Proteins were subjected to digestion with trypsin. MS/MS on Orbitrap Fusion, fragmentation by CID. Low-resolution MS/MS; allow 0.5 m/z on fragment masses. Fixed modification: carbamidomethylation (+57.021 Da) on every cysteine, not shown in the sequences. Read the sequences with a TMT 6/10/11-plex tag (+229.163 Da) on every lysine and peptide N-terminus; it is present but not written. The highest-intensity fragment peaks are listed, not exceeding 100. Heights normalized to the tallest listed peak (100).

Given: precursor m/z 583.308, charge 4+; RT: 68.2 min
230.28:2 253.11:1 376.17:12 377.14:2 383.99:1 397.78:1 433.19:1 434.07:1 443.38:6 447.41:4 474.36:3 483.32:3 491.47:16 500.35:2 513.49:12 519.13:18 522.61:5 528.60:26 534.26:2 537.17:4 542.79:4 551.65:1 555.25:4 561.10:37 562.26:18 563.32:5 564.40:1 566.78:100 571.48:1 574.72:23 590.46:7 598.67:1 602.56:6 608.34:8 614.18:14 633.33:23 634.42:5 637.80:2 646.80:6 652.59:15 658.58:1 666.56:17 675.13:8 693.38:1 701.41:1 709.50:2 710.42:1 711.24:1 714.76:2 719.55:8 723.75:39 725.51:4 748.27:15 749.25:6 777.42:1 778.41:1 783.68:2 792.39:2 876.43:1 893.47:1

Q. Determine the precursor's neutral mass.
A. It comes to 2329.203 Da, via (m/z − 1.00728) × 4.

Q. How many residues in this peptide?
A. The peptide has 16 residues.

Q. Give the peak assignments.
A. b12^3 at 566.78 | b10^2 at 723.75 | b11^3 or b7^2 at 528.60 | y4 at 633.33 | b9^2 at 666.56 | b15^3 at 652.59 | y5 at 748.27 | b14^3 at 614.18 | y1 at 376.17 | y10^2 at 719.55 | b8^2 at 602.56 | y5+i at 749.25 | y4+i at 634.42 | b6^2 at 447.41 | y8-H2O^2 at 555.25 | y9^2 at 637.80 | y1+i at 377.14

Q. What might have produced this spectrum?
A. RGFGFVYFQNHDAADK
Confidence in the match: 99%
Other contenders: none found

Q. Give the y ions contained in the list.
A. y1, y4, y5, y9 and y10.